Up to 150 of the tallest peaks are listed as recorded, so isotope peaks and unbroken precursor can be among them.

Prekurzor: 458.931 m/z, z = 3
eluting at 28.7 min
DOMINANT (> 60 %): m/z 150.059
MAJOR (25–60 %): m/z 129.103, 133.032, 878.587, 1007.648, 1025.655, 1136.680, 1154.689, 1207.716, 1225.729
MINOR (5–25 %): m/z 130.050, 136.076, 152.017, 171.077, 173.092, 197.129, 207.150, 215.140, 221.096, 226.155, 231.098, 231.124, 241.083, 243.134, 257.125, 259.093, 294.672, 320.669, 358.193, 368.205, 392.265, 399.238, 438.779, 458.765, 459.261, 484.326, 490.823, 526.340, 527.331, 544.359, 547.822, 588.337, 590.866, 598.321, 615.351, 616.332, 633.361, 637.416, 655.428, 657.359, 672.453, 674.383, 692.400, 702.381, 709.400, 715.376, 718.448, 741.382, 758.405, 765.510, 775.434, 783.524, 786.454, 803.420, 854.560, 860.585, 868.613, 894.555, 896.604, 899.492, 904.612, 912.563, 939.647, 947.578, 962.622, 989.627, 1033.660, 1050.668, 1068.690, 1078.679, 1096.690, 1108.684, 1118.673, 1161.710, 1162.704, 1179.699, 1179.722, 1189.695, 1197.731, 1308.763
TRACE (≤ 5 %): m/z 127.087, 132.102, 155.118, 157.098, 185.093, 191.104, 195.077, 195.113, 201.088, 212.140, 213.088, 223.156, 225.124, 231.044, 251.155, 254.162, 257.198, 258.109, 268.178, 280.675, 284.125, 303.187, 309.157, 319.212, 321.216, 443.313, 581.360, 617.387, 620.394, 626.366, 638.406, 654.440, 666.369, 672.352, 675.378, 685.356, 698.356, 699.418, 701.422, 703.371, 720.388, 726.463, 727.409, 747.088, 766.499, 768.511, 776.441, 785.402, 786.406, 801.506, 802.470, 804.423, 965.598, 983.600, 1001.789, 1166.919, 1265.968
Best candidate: ELRKKKIEEAM (0.99)
Mods: none; Calculated monoisotopic mass: 1373.7701 Da; Matched intensity: 34%; Bond coverage: 9 of 10; Source protein: Splicing factor 3B subunit 2 (SF3B2, Q13435); Position in protein: 765-775; Observed mass: 1373.771 Da
Marked peaks: y(1) 150.059, a(2) 215.140, y(2) 221.096, b(2)-H2O 225.124, b(2) 243.134, b(5)-H2O++ 319.212, b(6)++ 392.265, b(3) 399.238, b(4) 527.331, b(5)-H2O 637.416, b(5)-NH3 638.406, b(5) 655.428, b(6)-H2O 765.510, b(6)-NH3 766.499, b(6) 783.524, a(7) 868.613, b(7)-H2O 878.587, b(7) 896.604, b(8)-H2O 1007.648, b(8) 1025.655, b(9)-H2O 1136.680, b(9) 1154.689, a(10) 1197.731, b(10)-H2O 1207.716, b(10) 1225.729

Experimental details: This sample is of Homo sapiens origin. Sample conditions: material: lung tumor tissue; clinical group: non-small cell lung carcinoma; extract: MHC class I immunoprecipitation (W6/32), eluted peptides. Keep in mind that nobody digested this sample with a protease before measuring it. These spectra were measured on orbitrap.